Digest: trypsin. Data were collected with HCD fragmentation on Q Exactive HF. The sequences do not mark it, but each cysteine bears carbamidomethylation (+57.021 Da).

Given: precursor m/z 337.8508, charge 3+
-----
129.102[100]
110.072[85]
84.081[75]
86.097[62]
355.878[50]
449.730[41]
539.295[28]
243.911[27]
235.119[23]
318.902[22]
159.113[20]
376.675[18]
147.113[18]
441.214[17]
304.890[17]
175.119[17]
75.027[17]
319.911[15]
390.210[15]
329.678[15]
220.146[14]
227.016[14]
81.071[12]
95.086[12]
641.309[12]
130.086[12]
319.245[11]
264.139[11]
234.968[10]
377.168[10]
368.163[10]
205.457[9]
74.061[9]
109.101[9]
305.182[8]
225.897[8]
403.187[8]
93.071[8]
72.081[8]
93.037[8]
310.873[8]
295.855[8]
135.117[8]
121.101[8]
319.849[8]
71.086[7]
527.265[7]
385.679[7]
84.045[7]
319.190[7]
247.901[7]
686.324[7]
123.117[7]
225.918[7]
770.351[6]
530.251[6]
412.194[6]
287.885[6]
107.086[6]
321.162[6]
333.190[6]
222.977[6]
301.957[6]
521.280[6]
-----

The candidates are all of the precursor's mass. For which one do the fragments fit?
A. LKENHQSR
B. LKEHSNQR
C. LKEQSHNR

Answer: A

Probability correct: 99%
Marked peaks: 110.072 imm(H); 84.081 imm(K-NH3); 86.097 imm(L/I); 449.730 y7++; 376.675 y6-H2O++; 441.214 y7-NH3++; 175.119 y1; 390.210 y3; 641.309 y5; 264.139 y4++; 377.168 y6-NH3++; 527.265 y4; 385.679 y6++; 84.045 imm(E-H2O); 770.351 y6; 321.162 y5++